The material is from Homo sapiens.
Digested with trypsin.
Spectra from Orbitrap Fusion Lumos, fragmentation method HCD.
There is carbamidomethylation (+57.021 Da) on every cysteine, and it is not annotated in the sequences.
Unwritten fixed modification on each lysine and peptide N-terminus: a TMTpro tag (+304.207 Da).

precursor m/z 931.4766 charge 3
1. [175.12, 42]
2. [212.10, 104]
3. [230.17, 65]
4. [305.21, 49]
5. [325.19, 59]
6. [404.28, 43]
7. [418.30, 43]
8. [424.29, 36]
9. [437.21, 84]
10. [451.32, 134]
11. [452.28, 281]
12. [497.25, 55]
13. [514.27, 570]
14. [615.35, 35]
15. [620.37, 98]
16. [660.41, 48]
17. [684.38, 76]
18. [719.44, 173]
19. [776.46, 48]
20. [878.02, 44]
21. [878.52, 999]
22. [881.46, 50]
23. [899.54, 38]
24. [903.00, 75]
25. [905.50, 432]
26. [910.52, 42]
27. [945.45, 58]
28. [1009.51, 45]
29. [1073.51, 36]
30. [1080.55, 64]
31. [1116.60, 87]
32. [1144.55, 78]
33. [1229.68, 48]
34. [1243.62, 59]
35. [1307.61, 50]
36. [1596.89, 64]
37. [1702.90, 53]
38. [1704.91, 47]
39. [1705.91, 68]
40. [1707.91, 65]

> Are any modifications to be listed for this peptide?
Yes. Modification(s): oxidation on M16.

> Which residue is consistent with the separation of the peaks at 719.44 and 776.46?
The two peaks differ by 57.02; this matches glycine (G), residue mass 57.02.

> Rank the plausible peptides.
FPAVGEPNIQQYAQNM(ox)GLPQNR
Certainty: secure, 99%

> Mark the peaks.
[(175.12, "y1"), (212.10, "internal PN"), (305.21, "whole tag"), (325.19, "internal PNI"), (424.29, "a1"), (452.28, "b1"), (497.25, "y4-NH3"), (514.27, "y4"), (620.37, "b3"), (684.38, "y6"), (719.44, "b4"), (776.46, "b5"), (881.46, "y8-CH4SO"), (905.50, "b6"), (945.45, "y8"), (1009.51, "y9-CH4SO"), (1073.51, "y9"), (1080.55, "y10-CH4SO"), (1116.60, "b8"), (1144.55, "y10"), (1229.68, "b9"), (1243.62, "y11-CH4SO"), (1307.61, "y11")]

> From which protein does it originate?
UDP-N-acetylglucosamine--peptide N-acetylglucosaminyltransferase 110 kDa subunit (OGT, O15294), residues 878 to 899.

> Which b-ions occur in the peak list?
b1, b3, b4, b5, b6, b8 and b9.

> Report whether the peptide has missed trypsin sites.
Zero missed sites.